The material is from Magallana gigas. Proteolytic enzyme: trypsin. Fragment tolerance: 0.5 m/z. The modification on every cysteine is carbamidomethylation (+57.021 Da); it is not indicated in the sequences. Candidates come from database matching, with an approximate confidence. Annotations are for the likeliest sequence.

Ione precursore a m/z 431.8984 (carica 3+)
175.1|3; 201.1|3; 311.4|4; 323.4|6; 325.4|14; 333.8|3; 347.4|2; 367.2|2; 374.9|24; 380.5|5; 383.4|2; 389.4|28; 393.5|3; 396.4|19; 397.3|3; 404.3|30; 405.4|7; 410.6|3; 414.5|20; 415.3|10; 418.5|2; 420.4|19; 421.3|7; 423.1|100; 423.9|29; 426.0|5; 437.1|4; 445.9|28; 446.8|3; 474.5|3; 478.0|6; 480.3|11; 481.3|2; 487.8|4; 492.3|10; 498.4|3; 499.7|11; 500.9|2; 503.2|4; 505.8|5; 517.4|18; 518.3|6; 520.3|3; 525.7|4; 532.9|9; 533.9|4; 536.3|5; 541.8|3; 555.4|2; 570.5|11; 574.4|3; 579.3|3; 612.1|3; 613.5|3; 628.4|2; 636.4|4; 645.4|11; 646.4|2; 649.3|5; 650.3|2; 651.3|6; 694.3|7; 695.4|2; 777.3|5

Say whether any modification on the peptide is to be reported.
None to report.

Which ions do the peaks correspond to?
404.3 (y4), 517.4 (y5), 645.4 (y6), 520.3 (b4), 649.3 (b5), 325.4 (b5^2), 777.3 (b6), 389.4 (b6^2), 445.9 (b7^2), 492.3 (a4), 405.4 (y4 13C), 518.3 (y5 13C), 646.4 (y6 13C), 650.3 (b5 13C)

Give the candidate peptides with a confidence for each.
AREYEQLGSIK, very high, 99%

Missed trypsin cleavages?
1: after R2.

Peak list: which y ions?
y4, y5 and y6.

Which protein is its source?
Intersectin-1 (A0A8W8J4F6), residues 460 to 470 (not unique: other genes encoding it, 4).